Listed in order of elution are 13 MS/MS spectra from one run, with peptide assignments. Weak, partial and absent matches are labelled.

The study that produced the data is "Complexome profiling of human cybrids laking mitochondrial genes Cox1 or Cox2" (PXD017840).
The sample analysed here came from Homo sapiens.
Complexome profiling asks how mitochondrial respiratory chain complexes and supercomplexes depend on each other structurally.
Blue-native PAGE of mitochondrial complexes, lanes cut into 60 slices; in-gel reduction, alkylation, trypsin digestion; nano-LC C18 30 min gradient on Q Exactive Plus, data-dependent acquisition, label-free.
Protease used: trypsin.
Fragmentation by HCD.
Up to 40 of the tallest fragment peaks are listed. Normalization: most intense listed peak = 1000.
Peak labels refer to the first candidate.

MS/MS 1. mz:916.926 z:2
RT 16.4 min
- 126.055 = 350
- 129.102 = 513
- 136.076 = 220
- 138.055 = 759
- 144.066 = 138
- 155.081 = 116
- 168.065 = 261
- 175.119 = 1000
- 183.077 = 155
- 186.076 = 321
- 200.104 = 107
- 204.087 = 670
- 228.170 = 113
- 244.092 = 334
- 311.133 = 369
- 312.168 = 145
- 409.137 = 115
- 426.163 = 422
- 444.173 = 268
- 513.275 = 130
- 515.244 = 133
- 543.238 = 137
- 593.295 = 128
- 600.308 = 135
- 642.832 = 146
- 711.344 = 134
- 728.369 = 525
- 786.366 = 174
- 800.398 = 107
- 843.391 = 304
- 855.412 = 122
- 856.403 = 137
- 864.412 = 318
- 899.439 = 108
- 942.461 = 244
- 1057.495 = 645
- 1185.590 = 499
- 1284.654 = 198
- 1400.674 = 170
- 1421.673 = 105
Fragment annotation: 175.119 = y1, 444.173 = b4, 543.238 = b5, 843.391 = b7, 942.461 = b8, 1057.495 = b9, 183.077 = b2-18, 311.133 = b3-18, 426.163 = b4-18
Assignment: EAQDVKD(cam)VDQNLMDR
Certainty: 40%
Close rivals: EAQDVK(cam)DVDQNLMDR 25%
The fragments leave the site open.

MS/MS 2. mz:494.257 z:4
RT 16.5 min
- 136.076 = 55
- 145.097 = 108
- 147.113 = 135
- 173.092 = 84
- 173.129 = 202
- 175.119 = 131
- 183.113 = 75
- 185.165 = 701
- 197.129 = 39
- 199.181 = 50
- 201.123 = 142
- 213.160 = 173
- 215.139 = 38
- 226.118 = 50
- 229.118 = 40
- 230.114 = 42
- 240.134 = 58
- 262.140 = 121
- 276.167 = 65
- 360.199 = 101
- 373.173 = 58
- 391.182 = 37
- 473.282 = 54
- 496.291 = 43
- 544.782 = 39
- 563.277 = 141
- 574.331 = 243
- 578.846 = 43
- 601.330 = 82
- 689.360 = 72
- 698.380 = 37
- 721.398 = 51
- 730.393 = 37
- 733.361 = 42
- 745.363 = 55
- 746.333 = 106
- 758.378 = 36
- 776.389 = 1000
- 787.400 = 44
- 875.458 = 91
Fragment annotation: 147.113 = y1, 262.140 = y2, 391.182 = y3, 544.782 = y9^2, 601.330 = y10^2, 787.400 = y13^2, 173.092 = b2, 373.173 = y3-18, 145.097 = a2
Assignment: ATVEDEKLQGK(me3)INDEDK
Certainty: 35%

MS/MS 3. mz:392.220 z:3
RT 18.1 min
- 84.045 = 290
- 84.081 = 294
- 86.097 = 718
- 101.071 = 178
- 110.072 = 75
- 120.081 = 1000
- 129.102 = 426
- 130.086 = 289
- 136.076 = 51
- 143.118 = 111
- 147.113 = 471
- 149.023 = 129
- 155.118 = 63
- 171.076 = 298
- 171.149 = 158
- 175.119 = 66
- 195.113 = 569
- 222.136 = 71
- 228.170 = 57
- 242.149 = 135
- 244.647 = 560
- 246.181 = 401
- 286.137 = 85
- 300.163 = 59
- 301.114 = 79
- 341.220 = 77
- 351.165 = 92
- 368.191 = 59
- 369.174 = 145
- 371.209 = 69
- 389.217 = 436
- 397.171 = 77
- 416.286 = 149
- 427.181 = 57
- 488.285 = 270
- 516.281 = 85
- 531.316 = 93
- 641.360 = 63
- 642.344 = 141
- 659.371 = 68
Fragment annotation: 147.113 = y1, 246.181 = y2, 531.316 = y4, 488.285 = y8^2, 129.102 = y1-18, 130.086 = y1-17, 228.170 = y2-18, 84.045 = imm. Q-17, 84.081 = imm. K-17, 86.097 = imm. L/I, 101.071 = imm. Q, 136.076 = imm. Y
Assignment: AQYPIAD(cam)LVK
Certainty: 20%
Close rivals: (cam)-AQYPIADLVK 5%
The fragments leave the site open.

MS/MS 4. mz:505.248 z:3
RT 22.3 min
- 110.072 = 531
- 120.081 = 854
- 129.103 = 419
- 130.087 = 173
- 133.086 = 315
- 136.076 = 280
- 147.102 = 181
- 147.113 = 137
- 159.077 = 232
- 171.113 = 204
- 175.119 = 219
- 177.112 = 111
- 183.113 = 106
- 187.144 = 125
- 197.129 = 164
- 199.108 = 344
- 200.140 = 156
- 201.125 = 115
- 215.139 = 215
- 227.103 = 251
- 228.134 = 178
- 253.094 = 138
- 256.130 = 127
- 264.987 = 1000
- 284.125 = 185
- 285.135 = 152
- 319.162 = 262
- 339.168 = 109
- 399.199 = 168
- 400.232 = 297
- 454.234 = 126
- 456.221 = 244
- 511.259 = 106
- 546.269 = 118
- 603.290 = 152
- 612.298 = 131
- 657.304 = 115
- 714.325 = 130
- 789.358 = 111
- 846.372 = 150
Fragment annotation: 147.113 = y1, 399.199 = y3, 546.269 = y4, 789.358 = y6, 159.077 = b1, 256.130 = b2, 612.298 = b5, 129.103 = y1-18, 130.087 = y1-17, 657.304 = y5-17, 228.134 = a2, 454.234 = PELN internal, 110.072 = imm. H, 120.081 = imm. F
Assignment: (cam)-TPELNLDQFHDK
Certainty: 35%
Close rivals: TPELNLDQFHD(cam)K 30%
The fragments leave the site open.

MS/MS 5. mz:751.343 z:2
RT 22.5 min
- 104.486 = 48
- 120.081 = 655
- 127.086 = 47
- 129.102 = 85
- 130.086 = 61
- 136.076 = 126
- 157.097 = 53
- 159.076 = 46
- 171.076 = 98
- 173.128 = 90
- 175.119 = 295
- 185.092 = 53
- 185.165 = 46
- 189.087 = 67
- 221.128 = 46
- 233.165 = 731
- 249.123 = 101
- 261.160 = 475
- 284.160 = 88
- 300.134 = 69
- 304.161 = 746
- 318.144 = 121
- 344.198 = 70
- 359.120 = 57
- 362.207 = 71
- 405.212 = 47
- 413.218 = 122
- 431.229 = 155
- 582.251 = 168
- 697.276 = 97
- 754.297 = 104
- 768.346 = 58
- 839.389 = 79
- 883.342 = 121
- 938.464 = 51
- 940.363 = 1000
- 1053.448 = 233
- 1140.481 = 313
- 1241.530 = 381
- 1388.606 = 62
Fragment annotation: 175.119 = y1, 304.161 = y2, 582.251 = y4, 754.297 = y5, 883.342 = y6, 940.363 = y7, 1053.448 = y8, 1140.481 = y9, 1241.530 = y10, 1388.606 = y11, 261.160 = b2, 362.207 = b3, 344.198 = b3-18, 431.229 = b4-18, 233.165 = a2, 171.076 = TS-18 internal, 189.087 = TS internal, 221.128 = FT-28 internal, 249.123 = FT internal, 359.120 = GED(cam) internal, 120.081 = imm. F, 136.076 = imm. Y
Assignment: IFTSIGED(cam)YDER
Certainty: 40%
Close rivals: IFTSIGE(cam)DYDER 35%
The fragments leave the site open.

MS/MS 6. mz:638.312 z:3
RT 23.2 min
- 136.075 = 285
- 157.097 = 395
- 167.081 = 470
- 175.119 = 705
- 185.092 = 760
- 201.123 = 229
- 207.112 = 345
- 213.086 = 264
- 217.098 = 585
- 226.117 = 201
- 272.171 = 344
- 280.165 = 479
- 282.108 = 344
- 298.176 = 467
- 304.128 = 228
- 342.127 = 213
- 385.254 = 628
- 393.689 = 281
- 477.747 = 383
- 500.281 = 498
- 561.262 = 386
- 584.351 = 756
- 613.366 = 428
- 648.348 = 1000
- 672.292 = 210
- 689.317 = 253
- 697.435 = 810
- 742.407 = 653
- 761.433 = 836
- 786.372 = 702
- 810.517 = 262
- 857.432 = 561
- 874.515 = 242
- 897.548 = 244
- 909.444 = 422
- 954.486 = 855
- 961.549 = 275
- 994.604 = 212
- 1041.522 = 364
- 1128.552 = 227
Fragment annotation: 175.119 = y1, 561.262 = y4, 689.317 = y5, 786.372 = y6, 393.689 = y6^2, 672.292 = y5-17
Assignment: (cam)-IDVMVHFDLPQQEER
Certainty: 20%
Close rivals: IDVMVHFD(cam)LPQQEER 5%; IDVMVH(cam)FDLPQQEER 5%
The fragments leave the site open.

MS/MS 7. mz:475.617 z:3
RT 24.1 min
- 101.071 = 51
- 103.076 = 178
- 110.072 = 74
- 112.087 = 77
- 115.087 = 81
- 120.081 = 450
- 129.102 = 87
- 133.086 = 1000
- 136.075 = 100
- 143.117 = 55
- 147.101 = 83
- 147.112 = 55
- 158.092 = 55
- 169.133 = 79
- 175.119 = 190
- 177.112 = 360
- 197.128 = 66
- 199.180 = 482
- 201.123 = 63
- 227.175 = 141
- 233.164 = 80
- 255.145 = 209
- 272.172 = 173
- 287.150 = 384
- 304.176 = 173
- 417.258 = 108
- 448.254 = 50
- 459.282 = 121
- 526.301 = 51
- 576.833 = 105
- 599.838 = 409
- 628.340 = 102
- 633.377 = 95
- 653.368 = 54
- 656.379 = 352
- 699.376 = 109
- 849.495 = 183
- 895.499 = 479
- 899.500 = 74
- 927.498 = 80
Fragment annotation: 175.119 = y1, 272.172 = y2, 628.340 = y5, 699.376 = y6, 895.499 = y8, 448.254 = y8^2, 526.301 = y9^2, 599.838 = y10^2, 656.379 = y11^2, 227.175 = b2, 158.092 = y1-17, 255.145 = y2-17, 199.180 = a2, 169.133 = PV-28 internal, 197.128 = PV internal, 304.176 = FR internal, 417.258 = LFR internal, 101.071 = imm. Q, 112.087 = imm. R-17, 120.081 = imm. F
Assignment: ILFRPVAS(fo)QLPR
Certainty: 85%
Share of listed intensity explained: 53%
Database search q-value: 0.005
Residues the ladder does not order: P5-V6, S8-L10

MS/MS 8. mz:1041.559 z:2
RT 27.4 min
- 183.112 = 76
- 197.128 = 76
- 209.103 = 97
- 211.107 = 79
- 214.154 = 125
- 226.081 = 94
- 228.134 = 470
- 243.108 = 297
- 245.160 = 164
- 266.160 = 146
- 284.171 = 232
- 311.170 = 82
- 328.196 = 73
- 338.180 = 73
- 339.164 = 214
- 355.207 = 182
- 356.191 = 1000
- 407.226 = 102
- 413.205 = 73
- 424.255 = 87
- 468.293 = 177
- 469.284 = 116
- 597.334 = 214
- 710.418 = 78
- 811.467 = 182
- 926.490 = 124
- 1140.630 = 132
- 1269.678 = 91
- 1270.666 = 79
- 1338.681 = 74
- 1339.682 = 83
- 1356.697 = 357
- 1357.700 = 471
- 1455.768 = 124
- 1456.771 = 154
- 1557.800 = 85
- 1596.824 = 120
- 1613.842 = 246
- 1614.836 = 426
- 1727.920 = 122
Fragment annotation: 1269.678 = y10, 1455.768 = y11, 1613.842 = y13, 228.134 = b3, 356.191 = b5, 1596.824 = y13-17, 338.180 = b5-18, 328.196 = a5, 1456.771 = y11 M+1, 1614.836 = y13 M+1
Assignment: AGVAGLSAWTLQ(deam)PQWIQVR
Certainty: 35%
Close rivals: AGVAGLSAWTLQPQ(deam)WIQVR 25%; AGVAGLSAWTLQPQWIQ(deam)VR 20%
The fragments leave the site open.

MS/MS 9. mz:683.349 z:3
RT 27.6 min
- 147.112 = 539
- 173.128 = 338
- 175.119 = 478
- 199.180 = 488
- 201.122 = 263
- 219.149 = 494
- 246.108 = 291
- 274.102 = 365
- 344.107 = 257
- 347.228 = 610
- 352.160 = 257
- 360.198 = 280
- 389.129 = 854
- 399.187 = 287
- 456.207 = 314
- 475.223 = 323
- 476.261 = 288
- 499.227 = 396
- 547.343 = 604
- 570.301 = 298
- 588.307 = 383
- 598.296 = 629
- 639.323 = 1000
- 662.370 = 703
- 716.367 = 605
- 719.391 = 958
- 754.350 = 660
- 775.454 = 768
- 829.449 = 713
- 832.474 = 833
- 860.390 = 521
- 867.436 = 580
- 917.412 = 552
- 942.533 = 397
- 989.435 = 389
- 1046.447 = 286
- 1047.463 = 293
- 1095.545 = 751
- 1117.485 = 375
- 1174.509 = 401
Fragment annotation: 147.112 = y1, 347.228 = y3, 547.343 = y5, 719.391 = y6, 360.198 = y6^2, 832.474 = y7, 499.227 = b4, 598.296 = b5, 860.390 = b7, 989.435 = b8, 1117.485 = b9, 219.149 = a2, 570.301 = a5, 352.160 = VDH internal
Assignment: FVDHVFDEQVID(cam)SLTVK
Certainty: 40%
Close rivals: FVDHVFD(cam)EQVIDSLTVK 25%; FVDHVFDE(cam)QVIDSLTVK 20%
The fragments leave the site open.

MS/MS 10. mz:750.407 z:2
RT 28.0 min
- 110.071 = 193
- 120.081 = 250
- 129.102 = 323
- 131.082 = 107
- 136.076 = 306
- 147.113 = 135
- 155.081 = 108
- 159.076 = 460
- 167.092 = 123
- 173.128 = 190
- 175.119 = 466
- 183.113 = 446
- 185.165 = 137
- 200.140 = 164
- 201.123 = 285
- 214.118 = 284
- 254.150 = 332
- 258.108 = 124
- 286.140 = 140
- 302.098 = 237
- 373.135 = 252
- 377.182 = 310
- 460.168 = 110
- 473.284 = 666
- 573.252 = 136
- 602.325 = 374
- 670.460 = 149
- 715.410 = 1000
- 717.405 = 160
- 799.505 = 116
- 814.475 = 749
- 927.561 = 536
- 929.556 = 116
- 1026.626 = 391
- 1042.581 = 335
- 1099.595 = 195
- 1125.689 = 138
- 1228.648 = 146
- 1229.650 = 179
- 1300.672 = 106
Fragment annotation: 175.119 = y1, 473.284 = y5, 602.325 = y6, 715.410 = y7, 814.475 = y8, 927.561 = y9, 1042.581 = y10, 1228.648 = y11, 201.123 = b2, 573.252 = b5, 183.113 = b2-18, 254.150 = b3-18, 173.128 = a2, 131.082 = SA-28 internal, 159.076 = SA internal, 258.108 = AE(cam) internal, 302.098 = E(cam)D internal, 373.135 = AE(cam)D internal, 460.168 = SAE(cam)D internal, 1229.650 = y11 M+1
Assignment: LSAE(cam)DLVLEGAGLR
Certainty: 40%
Close rivals: LSAED(cam)LVLEGAGLR 30%
The fragments leave the site open.

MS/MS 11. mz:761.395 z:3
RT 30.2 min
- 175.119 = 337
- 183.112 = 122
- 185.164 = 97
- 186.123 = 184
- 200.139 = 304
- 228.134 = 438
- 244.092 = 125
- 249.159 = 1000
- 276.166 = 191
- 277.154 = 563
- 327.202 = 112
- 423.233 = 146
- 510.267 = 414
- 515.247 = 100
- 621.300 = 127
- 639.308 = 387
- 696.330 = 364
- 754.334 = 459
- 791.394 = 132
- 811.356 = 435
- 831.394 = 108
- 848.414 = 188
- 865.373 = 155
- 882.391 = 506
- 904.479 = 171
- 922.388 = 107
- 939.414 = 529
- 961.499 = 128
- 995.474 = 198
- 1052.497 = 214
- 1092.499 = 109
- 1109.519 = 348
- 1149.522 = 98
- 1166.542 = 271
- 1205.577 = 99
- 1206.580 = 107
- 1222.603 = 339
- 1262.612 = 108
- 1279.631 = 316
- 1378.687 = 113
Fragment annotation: 175.119 = y1, 276.166 = y2, 423.233 = y3, 510.267 = y4, 639.308 = y5, 754.334 = y6, 882.391 = y7, 995.474 = y8, 1109.519 = y9, 1222.603 = y10, 277.154 = b2, 848.414 = b7, 961.499 = b8, 621.300 = y5-18, 865.373 = y7-17, 1092.499 = y9-17, 1205.577 = y10-17, 831.394 = b7-17, 249.159 = a2, 200.139 = NL-28 internal, 228.134 = NL internal, 244.092 = AD(cam) internal, 327.202 = NLV internal, 1206.580 = y10-17 M+1
Assignment: IYLTAD(cam)NLVLNLQDESFTR
Certainty: 50%
Close rivals: IYLTADNLVLNLQD(cam)ESFTR 15%
The fragments leave the site open.

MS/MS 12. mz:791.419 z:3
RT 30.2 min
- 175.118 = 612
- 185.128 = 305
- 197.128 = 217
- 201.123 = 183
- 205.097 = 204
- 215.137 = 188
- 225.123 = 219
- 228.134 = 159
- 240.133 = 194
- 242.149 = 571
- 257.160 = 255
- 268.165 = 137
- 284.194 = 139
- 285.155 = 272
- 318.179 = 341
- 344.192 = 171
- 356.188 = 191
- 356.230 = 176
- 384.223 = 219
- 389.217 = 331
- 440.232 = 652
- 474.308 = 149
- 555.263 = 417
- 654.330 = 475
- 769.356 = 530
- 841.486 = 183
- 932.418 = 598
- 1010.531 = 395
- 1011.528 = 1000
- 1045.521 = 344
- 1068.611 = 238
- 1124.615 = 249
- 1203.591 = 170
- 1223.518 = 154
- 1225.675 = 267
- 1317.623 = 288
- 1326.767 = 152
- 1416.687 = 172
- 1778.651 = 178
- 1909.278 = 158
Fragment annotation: 175.118 = y1, 440.232 = y4, 555.263 = y5, 654.330 = y6, 769.356 = y7, 932.418 = y8, 1203.591 = y11, 1317.623 = y12, 1416.687 = y13, 205.097 = b2, 318.179 = b3, 389.217 = b4, 185.128 = LA internal, 228.134 = VAG internal, 242.149 = GLA internal, 284.194 = LAV internal, 285.155 = VAGG internal
Assignment: FGLALAVAGGVVNSALYN(deam)VDAGHR
Certainty: 99%
Share of listed intensity explained: 53%
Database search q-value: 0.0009
Residues the ladder does not order: F1-G2, L5-V11, S14-L16, A21-H23

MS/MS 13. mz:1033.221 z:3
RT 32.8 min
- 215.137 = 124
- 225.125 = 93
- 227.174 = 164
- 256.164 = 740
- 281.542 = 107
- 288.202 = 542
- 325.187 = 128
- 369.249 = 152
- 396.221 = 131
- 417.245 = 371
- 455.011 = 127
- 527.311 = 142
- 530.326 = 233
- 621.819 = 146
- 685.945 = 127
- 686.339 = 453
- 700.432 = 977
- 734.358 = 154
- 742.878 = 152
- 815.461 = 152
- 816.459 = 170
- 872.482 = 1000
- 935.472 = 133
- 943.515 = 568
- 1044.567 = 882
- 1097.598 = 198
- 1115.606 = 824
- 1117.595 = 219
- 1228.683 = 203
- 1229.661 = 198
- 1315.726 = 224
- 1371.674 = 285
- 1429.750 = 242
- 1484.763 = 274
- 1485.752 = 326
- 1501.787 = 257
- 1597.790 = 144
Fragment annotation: 288.202 = y2, 417.245 = y3, 530.326 = y4, 700.432 = y6, 815.461 = y7, 872.482 = y8, 943.515 = y9, 1044.567 = y10, 1115.606 = y11, 1228.683 = y12, 1315.726 = y13, 1429.750 = y14, 256.164 = b3, 369.249 = b4, 527.311 = b6, 621.819 = b13^2, 1371.674 = b14, 686.339 = b14^2, 1484.763 = b15, 742.878 = b15^2, 935.472 = b19^2, 1097.598 = y11-18, 734.358 = b15-17^2, 227.174 = II internal
Assignment: AAIISAEGD(cam)SKAAELIANSLATAGDGLIELR
Certainty: 30%
Close rivals: AAIISAE(cam)GDSKAAELIANSLATAGDGLIELR 20%; AAIISAEGDSK(cam)AAELIANSLATAGDGLIELR 15%
The fragments leave the site open.